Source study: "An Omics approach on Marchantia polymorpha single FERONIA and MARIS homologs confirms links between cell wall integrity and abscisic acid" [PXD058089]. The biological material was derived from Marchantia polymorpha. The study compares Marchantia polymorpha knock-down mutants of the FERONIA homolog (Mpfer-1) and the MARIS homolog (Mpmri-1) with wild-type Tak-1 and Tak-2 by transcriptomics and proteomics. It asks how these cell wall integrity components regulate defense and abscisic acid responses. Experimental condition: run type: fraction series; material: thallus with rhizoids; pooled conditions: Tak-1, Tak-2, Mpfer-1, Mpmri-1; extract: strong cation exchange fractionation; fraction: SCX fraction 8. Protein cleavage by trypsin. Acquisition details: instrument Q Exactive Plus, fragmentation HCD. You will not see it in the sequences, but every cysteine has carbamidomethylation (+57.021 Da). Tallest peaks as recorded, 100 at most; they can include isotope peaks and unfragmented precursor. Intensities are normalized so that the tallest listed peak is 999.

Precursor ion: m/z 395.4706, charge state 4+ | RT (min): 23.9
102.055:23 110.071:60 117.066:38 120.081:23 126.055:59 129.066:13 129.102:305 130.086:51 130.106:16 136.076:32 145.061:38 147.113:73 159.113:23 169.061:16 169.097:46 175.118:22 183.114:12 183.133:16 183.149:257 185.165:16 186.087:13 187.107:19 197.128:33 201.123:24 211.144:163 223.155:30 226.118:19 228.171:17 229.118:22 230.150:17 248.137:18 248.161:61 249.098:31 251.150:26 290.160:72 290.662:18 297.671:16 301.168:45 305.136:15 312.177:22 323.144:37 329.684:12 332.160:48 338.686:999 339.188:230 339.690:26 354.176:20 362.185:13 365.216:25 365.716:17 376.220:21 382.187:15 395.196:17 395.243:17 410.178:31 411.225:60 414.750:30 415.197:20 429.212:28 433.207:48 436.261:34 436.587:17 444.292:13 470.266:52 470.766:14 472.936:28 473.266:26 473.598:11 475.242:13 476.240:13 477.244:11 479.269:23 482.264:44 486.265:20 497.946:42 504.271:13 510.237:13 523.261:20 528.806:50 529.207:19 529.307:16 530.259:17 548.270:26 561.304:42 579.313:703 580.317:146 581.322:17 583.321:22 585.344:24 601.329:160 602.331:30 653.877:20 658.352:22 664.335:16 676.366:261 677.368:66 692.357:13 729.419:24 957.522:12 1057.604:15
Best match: SGQHIVEVKPQGATK (prob. 0.99)
Formula: C68H115N21O22
Theoretical neutral mass: 1577.8526 Da
Mass error: +0.5 ppm
Bonds covered: 13 of 14
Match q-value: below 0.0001
Observed mass: 1577.853 Da
Stretches of unproven order: G12-A13
Assignments:
- 102.055: immonium E
- 110.071: immonium H
- 117.066: a2
- 129.102: y1-H2O
- 130.086: y1-NH3
- 130.106: y1-H2O M+1
- 145.061: b2
- 147.113: y1
- 230.150: y2-H2O
- 248.161: y2
- 301.168: y6 2+
- 323.144: GQH internal
- 354.176: PQGA internal
- 365.216: y7 2+
- 365.716: y7 2+ M+1
- 376.220: y4
- 410.178: b4
- 414.750: y8 2+
- 470.266: y9-H2O 2+
- 470.766: y9-H2O 2+ M+1
- 479.269: y9 2+
- 486.265: y5-H2O
- 497.946: y14 3+
- 504.271: y5
- 523.261: b5
- 528.806: y10 2+
- 529.307: y10 2+ M+1
- 583.321: y6-H2O
- 585.344: y11 2+
- 601.329: y6
- 602.331: y6 M+1
- 653.877: y12 2+
- 729.419: y7
Probably co-isolated: IPPAYTK/2 at m/z 395.23, with b2 211.144, y3 411.225, y4 482.264, y5 579.313, y6 676.366